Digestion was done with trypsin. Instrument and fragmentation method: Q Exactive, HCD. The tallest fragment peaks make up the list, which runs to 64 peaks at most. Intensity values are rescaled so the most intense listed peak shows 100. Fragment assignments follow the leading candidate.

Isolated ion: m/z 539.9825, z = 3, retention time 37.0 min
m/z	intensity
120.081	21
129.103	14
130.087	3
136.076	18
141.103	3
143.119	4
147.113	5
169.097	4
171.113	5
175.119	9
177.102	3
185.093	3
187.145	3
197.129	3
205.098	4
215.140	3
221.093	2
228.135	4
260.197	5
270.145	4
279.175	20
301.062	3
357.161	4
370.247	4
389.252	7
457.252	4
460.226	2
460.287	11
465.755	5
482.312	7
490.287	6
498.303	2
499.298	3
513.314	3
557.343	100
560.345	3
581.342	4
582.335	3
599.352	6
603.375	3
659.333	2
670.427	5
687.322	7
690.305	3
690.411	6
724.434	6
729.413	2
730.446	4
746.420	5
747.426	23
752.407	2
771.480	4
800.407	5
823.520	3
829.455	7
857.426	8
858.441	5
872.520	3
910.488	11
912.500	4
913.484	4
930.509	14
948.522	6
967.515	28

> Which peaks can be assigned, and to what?
immonium F = 120.08 | internal PA-CO = 141.10 | internal PA = 169.10 | y1 = 175.12 | internal TI-CO = 187.15 | internal TI-H2O = 197.13 | internal TI = 215.14 | internal PAT = 270.15 | y5++ = 279.18 | b3 = 370.25 | y3 = 389.25 | y4 = 460.29 | b8-H2O++ = 465.76 | b4 = 498.30 | y5 = 557.34 | b5-H2O = 581.34 | b5-NH3 = 582.34 | b5 = 599.35 | y6 = 670.43 | b6 = 746.42 | y7 = 771.48 | b7-H2O = 829.46 | y8 = 872.52 | b8-H2O = 930.51 | b8 = 948.52

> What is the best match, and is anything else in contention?
KIQQTFTTIPATLR (0.99)

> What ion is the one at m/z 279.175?
The annotation at m/z 279.175 is y5++, which stands for the last 5 residues (PATLR), charge 2+.